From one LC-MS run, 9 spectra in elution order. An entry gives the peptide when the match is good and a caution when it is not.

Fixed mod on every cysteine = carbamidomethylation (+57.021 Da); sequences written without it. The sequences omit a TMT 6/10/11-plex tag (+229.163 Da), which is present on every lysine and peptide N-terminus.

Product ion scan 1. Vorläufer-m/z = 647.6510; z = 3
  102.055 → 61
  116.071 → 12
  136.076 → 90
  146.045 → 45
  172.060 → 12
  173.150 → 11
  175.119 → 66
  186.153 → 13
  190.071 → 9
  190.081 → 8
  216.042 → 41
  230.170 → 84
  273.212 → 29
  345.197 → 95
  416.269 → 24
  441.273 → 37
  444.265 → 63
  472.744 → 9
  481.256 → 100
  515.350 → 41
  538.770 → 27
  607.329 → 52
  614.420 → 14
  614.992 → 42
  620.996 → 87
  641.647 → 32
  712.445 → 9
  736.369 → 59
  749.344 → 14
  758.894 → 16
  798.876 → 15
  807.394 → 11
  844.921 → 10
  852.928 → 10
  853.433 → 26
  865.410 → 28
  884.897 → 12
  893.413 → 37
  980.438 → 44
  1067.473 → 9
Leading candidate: DVYEEDSY[Phospho]VKR [99%]
Ions assigned: [(175.119, "y1"), (481.256, "y5^2+"), (538.770, "y6^2+"), (749.344, "y9^2+"), (798.876, "y10^2+"), (345.197, "b1"), (444.265, "b2"), (607.329, "b3"), (736.369, "b4"), (865.410, "b5"), (980.438, "b6"), (1067.473, "b7"), (515.350, "y2-NH3"), (614.420, "y3-NH3"), (472.744, "y5-NH3^2+"), (416.269, "a2"), (614.992, "precursor-H3PO4^3+"), (641.647, "precursor-H2O^3+"), (102.055, "immonium E"), (136.076, "immonium Y"), (216.042, "immonium Y(ph)"), (230.170, "tag ion")]

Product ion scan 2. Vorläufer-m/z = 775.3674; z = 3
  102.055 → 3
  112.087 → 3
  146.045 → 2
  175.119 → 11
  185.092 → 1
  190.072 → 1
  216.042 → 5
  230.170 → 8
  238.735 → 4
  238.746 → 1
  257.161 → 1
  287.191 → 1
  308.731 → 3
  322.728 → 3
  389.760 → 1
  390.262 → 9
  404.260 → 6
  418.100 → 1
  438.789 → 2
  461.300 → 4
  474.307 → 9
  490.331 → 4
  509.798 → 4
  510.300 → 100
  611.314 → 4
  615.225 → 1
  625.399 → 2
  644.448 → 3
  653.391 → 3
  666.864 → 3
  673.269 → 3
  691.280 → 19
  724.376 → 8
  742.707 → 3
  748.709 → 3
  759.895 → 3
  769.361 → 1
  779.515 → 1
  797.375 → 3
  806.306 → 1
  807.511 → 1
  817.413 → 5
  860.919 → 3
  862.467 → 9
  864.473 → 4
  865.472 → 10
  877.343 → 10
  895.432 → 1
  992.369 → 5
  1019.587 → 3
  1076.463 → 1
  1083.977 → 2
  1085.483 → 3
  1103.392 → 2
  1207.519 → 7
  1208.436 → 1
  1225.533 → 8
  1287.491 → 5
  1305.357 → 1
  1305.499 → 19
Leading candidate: GKYPDPSEDADSSY[Phospho]VR [99%]
Ions assigned: [(175.119, "y1"), (691.280, "y5"), (806.306, "y6"), (877.343, "y7"), (992.369, "y8"), (1208.436, "y10"), (1305.499, "y11"), (287.191, "b1"), (644.448, "b2"), (322.728, "b2^2+"), (807.511, "b3"), (404.260, "b3^2+"), (1019.587, "b5"), (510.300, "b5^2+"), (666.864, "b8^2+"), (724.376, "b9^2+"), (759.895, "b10^2+"), (817.413, "b11^2+"), (860.919, "b12^2+"), (257.161, "y2-NH3"), (673.269, "y5-H2O"), (1287.491, "y11-H2O"), (895.432, "b13-H2O^2+"), (779.515, "a3"), (742.707, "precursor-H3PO4^3+"), (769.361, "precursor-H2O^3+"), (185.092, "internal PS"), (418.100, "internal SSY[Phospho]"), (615.225, "internal PSEDAD"), (102.055, "immonium E"), (112.087, "immonium R-NH3"), (216.042, "immonium Y(ph)"), (230.170, "tag ion")]

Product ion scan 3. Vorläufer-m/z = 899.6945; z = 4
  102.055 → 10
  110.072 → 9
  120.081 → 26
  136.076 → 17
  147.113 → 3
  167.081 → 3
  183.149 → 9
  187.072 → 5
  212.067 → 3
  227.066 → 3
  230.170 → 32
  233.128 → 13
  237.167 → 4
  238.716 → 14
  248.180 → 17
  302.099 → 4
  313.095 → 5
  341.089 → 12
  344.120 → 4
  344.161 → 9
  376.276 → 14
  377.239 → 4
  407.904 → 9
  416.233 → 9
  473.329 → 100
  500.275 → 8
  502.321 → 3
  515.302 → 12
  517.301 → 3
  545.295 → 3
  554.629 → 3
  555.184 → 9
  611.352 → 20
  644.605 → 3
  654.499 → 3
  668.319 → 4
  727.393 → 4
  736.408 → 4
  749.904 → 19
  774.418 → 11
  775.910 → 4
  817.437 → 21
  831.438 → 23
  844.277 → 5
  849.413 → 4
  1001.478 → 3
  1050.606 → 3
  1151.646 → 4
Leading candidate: GEVPKHDYNYPY[Phospho]VDSSDFGLGEDPK [80%]; alternatively GEVPKHDYNY[Phospho]PYVDSSDFGLGEDPK [5%]
Positional isomers that this scan does not fully resolve.
Ions assigned (best match): [(376.276, "y1"), (473.329, "y2"), (237.167, "y2^2+"), (774.418, "y5"), (416.233, "b2"), (515.302, "b3"), (611.352, "b7^2+"), (407.904, "b7^3+"), (749.904, "b9^2+"), (500.275, "b9^3+"), (831.438, "b10^2+"), (554.629, "b10^3+"), (1001.478, "b12^2+"), (187.072, "internal GE"), (302.099, "internal GED"), (313.095, "internal PY[Phospho]-CO"), (341.089, "internal PY[Phospho]"), (555.184, "internal PY[Phospho]VD"), (102.055, "immonium E"), (110.072, "immonium H"), (120.081, "immonium F"), (136.076, "immonium Y"), (230.170, "tag ion")]

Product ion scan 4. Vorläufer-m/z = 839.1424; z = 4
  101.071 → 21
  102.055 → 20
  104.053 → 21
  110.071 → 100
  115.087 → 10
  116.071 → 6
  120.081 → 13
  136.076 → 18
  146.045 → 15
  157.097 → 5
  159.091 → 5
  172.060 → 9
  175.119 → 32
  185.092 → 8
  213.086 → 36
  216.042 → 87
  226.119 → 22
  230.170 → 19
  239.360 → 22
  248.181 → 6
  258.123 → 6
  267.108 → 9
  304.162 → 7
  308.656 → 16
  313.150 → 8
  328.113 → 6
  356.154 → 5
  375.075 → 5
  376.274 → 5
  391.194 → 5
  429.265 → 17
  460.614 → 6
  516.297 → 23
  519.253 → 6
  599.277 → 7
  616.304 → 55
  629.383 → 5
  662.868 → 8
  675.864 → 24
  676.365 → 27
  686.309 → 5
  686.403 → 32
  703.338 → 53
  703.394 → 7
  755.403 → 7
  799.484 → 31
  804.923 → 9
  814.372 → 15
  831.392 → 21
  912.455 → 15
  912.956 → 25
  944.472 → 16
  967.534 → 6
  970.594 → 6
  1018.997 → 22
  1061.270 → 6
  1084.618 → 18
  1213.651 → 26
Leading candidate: AQSLGLLGDEHWATDPDMY[Phospho]LQSPQSER [90%]; alternatively AQSLGLLGDEHWAT[Phospho]DPDMYLQSPQSER [5%]
Positional isomers that this scan does not fully resolve.
Ions assigned (best match): [(175.119, "y1"), (304.162, "y2"), (391.194, "y3"), (519.253, "y4"), (616.304, "y5"), (308.656, "y5^2+"), (703.338, "y6"), (831.392, "y7"), (944.472, "y8"), (429.265, "b2"), (516.297, "b3"), (629.383, "b4"), (686.403, "b5"), (799.484, "b6"), (1084.618, "b9"), (1213.651, "b10"), (675.864, "b11^2+"), (912.455, "b15^2+"), (599.277, "y5-NH3"), (686.309, "y6-NH3"), (814.372, "y7-NH3"), (157.097, "internal SP-CO"), (185.092, "internal SP"), (213.086, "internal DP"), (226.119, "internal PQ"), (258.123, "internal WA"), (267.108, "internal EH"), (313.150, "internal QSP"), (328.113, "internal DPD"), (375.075, "internal MY[Phospho]"), (101.071, "immonium Q"), (102.055, "immonium E"), (104.053, "immonium M"), (110.071, "immonium H"), (136.076, "immonium Y"), (159.091, "immonium W"), (216.042, "immonium Y(ph)"), (230.170, "tag ion"), (676.365, "b11^2+ 13C"), (912.956, "b15^2+ 13C")]

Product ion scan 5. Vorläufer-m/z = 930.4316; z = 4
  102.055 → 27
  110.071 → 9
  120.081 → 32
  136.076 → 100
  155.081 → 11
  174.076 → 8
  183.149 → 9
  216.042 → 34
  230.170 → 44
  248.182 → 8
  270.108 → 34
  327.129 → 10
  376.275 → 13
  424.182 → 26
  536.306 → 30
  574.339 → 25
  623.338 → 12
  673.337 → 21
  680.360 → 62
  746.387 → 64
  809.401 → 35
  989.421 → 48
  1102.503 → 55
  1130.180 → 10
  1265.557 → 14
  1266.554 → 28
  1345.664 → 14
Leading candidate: GSLSGDY[Phospho]LYIFDGSDGGVSSSPGPGDIEGSCK [90%]
Ions assigned: [(376.275, "y1"), (536.306, "y2"), (623.338, "y3"), (680.360, "y4"), (809.401, "y5"), (1345.664, "y11"), (673.337, "y11^2+"), (574.339, "b4"), (746.387, "b6"), (989.421, "b7"), (1102.503, "b8"), (1265.557, "b9"), (155.081, "internal PG"), (270.108, "internal PGD"), (327.129, "internal GPGD"), (424.182, "internal PGPGD"), (102.055, "immonium E"), (120.081, "immonium F"), (136.076, "immonium Y"), (216.042, "immonium Y(ph)"), (230.170, "tag ion")]

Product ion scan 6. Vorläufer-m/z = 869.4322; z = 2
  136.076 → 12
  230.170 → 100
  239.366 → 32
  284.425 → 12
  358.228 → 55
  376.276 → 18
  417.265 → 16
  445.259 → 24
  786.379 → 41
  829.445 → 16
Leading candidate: QSPEDVY[Phospho]FSK [75%]; alternatively QSPEDVYFS[Phospho]K [15%]
Positional isomers that this scan does not fully resolve.
Ions assigned (best match): [(376.276, "y1"), (358.228, "b1"), (445.259, "b2"), (786.379, "b5"), (417.265, "a2"), (136.076, "immonium Y"), (230.170, "tag ion")]

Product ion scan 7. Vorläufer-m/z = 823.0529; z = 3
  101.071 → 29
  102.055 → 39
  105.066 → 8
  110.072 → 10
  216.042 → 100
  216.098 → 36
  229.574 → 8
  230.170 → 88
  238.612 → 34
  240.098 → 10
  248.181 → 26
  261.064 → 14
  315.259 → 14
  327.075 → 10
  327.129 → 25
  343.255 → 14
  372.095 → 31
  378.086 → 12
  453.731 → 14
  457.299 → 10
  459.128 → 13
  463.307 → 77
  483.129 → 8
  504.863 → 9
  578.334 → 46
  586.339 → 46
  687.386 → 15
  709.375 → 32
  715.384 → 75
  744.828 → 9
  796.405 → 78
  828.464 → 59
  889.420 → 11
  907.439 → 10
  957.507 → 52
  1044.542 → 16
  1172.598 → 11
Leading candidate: INEELESQY[Phospho]QQSMDSK [98%]
Ions assigned: [(463.307, "y2"), (578.334, "y3"), (709.375, "y4"), (796.405, "y5"), (343.255, "b1"), (457.299, "b2"), (586.339, "b3"), (715.384, "b4"), (828.464, "b5"), (957.507, "b6"), (1044.542, "b7"), (1172.598, "b8"), (907.439, "y6-NH3"), (453.731, "y6-H2O^2+"), (315.259, "a1"), (687.386, "a4"), (216.098, "internal SQ"), (372.095, "internal QY[Phospho]"), (459.128, "internal SQY[Phospho]"), (101.071, "immonium Q"), (102.055, "immonium E"), (216.042, "immonium Y(ph)"), (230.170, "tag ion")]

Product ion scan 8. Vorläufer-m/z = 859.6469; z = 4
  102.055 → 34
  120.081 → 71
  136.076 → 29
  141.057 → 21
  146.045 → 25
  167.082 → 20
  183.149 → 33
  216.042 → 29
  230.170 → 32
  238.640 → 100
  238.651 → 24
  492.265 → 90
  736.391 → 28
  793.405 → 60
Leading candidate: FDPFGPIGTSPPGPNPDHLPPPGYDDM[Oxidation]Y[Phospho]L [25%]; alternatively FDPFGPIGTSPPGPNPDHLPPPGY[Phospho]DDM[Oxidation]YL [25%]; alternatively FDPFGPIGTS[Phospho]PPGPNPDHLPPPGYDDM[Oxidation]YL [10%]
Positional isomers that this scan does not fully resolve.
Ions assigned (best match): [(492.265, "b2"), (736.391, "b4"), (793.405, "b5"), (120.081, "immonium F"), (136.076, "immonium Y"), (216.042, "immonium Y(ph)"), (230.170, "tag ion")]

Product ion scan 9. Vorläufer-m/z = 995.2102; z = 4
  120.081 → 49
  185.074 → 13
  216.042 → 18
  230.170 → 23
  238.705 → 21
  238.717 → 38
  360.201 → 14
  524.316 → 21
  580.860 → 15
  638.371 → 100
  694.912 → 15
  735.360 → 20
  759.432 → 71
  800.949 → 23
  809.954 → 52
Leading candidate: EKPSFIDLETFNAGSDVGSDSEY[Phospho]ESPFMGGAR [70%]; alternatively EKPSFIDLETFNAGSDVGSDSEYES[Phospho]PFMGGAR [10%]
Positional isomers that this scan does not fully resolve.
Ions assigned (best match): [(360.201, "y4"), (735.360, "y7"), (524.316, "b5^2+"), (580.860, "b6^2+"), (638.371, "b7^2+"), (694.912, "b8^2+"), (759.432, "b9^2+"), (809.954, "b10^2+"), (800.949, "b10-H2O^2+"), (120.081, "immonium F"), (216.042, "immonium Y(ph)"), (230.170, "tag ion")]

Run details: Sample from Homo sapiens. The study examines tyrosine kinase signaling networks downstream of HER2 inhibition in HER2-positive breast cancer cells, using a HER2-targeting DARPin, to look for a common adaptive response program. Phosphotyrosine peptides were enriched and quantified label-free by LC-MS. Sample conditions: material: epithelial cells; health: HER2-positive breast cancer; extract: phosphotyrosine immunoprecipitation and IMAC phosphopeptide enrichment. Digested with trypsin. How were the spectra acquired? On Q Exactive, using HCD.